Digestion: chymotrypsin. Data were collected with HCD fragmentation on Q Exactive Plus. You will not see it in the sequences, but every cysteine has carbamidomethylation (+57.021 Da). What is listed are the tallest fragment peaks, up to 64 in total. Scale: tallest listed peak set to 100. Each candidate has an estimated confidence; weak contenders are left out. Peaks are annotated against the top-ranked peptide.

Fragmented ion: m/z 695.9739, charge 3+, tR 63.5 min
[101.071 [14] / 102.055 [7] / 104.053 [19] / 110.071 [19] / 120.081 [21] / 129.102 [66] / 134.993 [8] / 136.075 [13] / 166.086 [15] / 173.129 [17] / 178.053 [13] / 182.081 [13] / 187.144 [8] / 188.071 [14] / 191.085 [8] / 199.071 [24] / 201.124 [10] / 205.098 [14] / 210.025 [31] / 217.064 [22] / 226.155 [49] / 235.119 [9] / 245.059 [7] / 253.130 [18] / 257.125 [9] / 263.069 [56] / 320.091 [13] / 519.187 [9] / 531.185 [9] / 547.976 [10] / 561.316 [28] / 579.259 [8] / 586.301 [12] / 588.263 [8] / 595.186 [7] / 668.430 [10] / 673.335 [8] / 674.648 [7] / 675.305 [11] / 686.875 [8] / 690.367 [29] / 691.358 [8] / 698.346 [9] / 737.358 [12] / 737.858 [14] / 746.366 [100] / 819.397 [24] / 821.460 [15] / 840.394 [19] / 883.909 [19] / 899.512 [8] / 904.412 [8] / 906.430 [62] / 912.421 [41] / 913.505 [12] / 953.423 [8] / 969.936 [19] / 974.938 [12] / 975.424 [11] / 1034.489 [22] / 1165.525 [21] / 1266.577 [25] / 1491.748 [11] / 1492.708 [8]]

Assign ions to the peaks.
205.098 [y1], 561.316 [y4], 819.397 [y6], 906.430 [y7], 1034.489 [y8], 1165.525 [y9], 1266.577 [y10], 746.366 [y12^2+], 840.394 [y14^2+], 883.909 [y15^2+], 912.421 [y16^2+], 969.936 [y17^2+], 263.069 [b2], 320.091 [b3], 595.186 [b6], 673.335 [y5-NH3], 737.358 [y12-H2O^2+], 737.858 [y12-NH3^2+], 199.071 [b2-CH4SO], 245.059 [b2-H2O], 531.185 [b6-CH4SO], 226.155 [internal-PK], 586.301 [internal-PKTMQ], 101.071 [immonium Q], 102.055 [immonium E], 104.053 [immonium M]

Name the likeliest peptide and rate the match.
#1 M[Oxidation]DGSGMPKTMQSEETRVW (0.99)

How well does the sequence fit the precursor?
The theoretical value, m/z 695.9728, yields a relative error of +1.6 ppm.

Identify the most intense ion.
The m/z 746.366 peak is y12^2+, meaning the last 12 residues (PKTMQSEETRVW), charge 2+.